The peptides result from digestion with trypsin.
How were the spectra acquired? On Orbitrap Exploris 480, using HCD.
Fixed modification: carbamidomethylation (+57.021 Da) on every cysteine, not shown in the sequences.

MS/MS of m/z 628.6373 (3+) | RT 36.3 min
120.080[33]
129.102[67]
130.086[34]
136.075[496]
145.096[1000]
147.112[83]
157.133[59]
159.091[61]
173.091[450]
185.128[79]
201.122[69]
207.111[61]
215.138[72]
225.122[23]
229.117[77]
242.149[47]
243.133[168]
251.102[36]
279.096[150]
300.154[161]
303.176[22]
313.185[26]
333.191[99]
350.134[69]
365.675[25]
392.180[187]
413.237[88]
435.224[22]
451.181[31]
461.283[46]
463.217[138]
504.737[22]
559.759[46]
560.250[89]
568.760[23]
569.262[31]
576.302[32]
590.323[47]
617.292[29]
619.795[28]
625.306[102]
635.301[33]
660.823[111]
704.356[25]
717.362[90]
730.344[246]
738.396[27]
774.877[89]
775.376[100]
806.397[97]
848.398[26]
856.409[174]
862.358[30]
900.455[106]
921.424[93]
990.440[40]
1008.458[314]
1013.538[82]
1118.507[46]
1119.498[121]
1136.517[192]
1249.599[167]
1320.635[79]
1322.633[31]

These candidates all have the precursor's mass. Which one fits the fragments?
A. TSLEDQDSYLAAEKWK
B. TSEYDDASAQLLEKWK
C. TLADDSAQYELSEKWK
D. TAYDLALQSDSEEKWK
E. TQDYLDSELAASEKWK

The peptide is TAYDLALQSDSEEKWK (D). The b and y ion matches total 5 for A, 5 for B, 5 for C, 20 for D and 5 for E.

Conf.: very high, 99%
Ions assigned:
129.102 y1-H2O+
130.086 y1-NH3+
136.075 Y immonium
145.096 a2+
147.112 y1+
157.133 int. LA-CO
159.091 W immonium
173.091 b2+
185.128 int. LA
201.122 int. DL-CO
229.117 int. DL
242.149 int. LQ
251.102 int. YD-CO
279.096 int. YD
300.154 int. DLA
313.185 int. ALQ
333.191 y2+
350.134 int. AYD
392.180 int. YDL
413.237 int. DLAL
451.181 b4+
461.283 y3+
463.217 int. AYDL
504.737 y8++
559.759 y9-H2O++
560.250 y9-NH3++
568.760 y9++
569.262 y9++ iso1
590.323 y4+
617.292 b6-H2O+
625.306 y10++
635.301 b6+
660.823 y11++
717.362 y12++
774.877 y13++
775.376 y13++ iso1
806.397 y6+
856.409 y14++
921.424 y7+
990.440 y8-H2O+
1008.458 y8+
1118.507 y9-H2O+
1119.498 y9-NH3+
1136.517 y9+
1249.599 y10+
1320.635 y11+